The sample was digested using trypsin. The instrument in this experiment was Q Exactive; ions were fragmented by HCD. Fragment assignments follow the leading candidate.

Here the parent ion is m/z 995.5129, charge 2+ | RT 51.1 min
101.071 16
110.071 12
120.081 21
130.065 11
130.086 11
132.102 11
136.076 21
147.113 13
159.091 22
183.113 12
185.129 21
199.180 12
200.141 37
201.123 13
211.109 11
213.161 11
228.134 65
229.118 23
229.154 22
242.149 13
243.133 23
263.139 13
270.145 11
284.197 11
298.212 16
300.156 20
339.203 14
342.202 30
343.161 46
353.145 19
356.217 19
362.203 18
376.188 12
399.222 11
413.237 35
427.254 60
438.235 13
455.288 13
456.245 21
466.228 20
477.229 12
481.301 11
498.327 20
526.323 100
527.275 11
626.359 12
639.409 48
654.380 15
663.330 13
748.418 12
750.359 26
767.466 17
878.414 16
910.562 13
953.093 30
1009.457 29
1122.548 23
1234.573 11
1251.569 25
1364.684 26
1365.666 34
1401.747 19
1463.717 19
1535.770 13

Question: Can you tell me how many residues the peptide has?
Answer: It contains 18 residues.

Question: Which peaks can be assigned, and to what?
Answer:
y1 147.113
y3 362.203
y4 477.229
y6 663.330
y7 750.359
y8 878.414
y9 1009.457
y10 1122.548
y11 1251.569
y12 1364.684
y13 1463.717
b2 228.134
b3 343.161
b4 456.245
b5 527.275
b6 626.359
y1-NH3 130.086
y11-NH3 1234.573
b2-NH3 211.109
b4-H2O 438.235
a2 200.141
internal LAV 284.197
internal DLA 300.156
internal LDL 342.202
internal LEL 356.217
internal DLAV 399.222
internal LDLA 413.237
internal VLEL 455.288
imm Q 101.071

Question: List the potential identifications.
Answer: NLDLAVLELMQSSVDNTK
Estimated probability: 99%

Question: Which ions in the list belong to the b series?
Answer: b2, b3, b4, b5 and b6.

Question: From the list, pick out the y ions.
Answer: y1, y3, y4, y6, y7, y8, y9, y10, y11, y12 and y13.

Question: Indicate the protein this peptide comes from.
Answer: DNA-dependent protein kinase catalytic subunit (PRKDC, P78527), residues 1574 to 1591.